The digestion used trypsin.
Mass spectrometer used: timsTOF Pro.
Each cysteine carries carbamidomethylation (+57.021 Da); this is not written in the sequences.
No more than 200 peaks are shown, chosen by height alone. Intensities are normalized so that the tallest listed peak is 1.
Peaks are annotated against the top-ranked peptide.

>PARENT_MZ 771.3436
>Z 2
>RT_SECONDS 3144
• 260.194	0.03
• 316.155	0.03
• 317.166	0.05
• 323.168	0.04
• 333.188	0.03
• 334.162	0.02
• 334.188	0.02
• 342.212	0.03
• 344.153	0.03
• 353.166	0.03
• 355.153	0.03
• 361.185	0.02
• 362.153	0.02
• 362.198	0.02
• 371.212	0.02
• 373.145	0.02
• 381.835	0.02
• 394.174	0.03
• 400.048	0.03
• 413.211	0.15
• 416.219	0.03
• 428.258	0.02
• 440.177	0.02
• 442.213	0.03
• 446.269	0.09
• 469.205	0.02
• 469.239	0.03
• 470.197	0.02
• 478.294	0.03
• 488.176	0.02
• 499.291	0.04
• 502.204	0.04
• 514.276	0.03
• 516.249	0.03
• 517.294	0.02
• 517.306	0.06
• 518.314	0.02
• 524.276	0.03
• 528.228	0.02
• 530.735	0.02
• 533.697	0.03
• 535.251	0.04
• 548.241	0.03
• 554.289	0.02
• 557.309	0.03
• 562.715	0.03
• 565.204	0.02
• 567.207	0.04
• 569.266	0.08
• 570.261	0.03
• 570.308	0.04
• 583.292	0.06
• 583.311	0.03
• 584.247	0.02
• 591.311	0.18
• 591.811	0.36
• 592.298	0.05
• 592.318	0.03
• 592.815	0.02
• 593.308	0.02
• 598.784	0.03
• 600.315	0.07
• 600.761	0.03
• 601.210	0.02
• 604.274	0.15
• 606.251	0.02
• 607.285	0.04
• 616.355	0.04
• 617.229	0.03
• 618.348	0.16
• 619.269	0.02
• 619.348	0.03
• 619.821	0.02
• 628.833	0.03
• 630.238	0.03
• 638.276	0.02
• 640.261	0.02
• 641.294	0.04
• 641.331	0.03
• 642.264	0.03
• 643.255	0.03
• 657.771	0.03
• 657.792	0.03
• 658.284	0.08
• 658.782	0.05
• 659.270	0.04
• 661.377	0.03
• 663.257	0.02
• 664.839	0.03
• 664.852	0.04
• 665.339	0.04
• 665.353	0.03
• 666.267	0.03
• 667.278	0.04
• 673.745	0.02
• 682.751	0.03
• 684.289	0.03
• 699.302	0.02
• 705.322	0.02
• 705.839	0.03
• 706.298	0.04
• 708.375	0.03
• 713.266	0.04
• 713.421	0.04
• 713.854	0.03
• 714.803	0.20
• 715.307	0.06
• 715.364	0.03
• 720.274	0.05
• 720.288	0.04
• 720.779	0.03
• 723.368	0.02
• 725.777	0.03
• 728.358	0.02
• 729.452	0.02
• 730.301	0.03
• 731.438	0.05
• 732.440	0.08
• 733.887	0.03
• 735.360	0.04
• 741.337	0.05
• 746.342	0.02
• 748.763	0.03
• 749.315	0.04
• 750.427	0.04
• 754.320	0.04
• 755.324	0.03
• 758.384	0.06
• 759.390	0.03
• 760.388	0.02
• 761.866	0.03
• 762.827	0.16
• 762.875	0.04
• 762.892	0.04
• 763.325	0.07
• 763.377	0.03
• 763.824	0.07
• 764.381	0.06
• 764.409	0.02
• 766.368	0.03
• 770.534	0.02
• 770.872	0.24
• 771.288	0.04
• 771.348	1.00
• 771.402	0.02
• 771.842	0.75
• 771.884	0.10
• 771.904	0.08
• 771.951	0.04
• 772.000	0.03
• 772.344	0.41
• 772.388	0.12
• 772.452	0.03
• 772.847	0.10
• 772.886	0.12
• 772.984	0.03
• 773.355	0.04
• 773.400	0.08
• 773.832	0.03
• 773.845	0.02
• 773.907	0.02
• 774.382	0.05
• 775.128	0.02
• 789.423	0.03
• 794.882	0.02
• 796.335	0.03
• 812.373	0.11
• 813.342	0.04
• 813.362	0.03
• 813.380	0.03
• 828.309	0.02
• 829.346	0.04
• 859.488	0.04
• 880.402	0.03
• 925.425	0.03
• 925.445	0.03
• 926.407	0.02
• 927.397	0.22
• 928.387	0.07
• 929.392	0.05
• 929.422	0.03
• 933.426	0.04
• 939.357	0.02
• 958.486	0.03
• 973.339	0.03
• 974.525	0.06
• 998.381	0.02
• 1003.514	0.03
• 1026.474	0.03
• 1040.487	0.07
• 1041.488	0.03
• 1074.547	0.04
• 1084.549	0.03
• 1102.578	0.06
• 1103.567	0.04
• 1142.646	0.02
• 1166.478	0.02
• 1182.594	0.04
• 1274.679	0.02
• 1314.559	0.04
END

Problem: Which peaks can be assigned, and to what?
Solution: 771.348 is precursor 2+, 927.397 is y7, 714.803 is y11 2+, 762.827 is precursor-NH3 2+, 604.274 is y4, 812.373 is y6, 763.325 is precursor-NH3 2+ isotope, 763.824 is precursor-NH3 2+ 2nd isotope, 1040.487 is y8, 715.307 is y11 2+ isotope, 741.337 is y5, 502.204 is b4, 1314.559 is y10, 706.298 is y11-NH3 2+, 1041.488 is y8 isotope, 657.771 is y10 2+, 813.380 is y6 isotope, 684.289 is b11 2+, 600.761 is y9 2+

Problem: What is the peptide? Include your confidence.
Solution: INNCLDAHNEWR (prob. 0.99)

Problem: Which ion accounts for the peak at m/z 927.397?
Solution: m/z 927.397 is assigned as y7, that is, the last 7 residues (DAHNEWR), charge 1+.

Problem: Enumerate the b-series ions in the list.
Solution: b4 and b11.

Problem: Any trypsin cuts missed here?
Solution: No missed sites.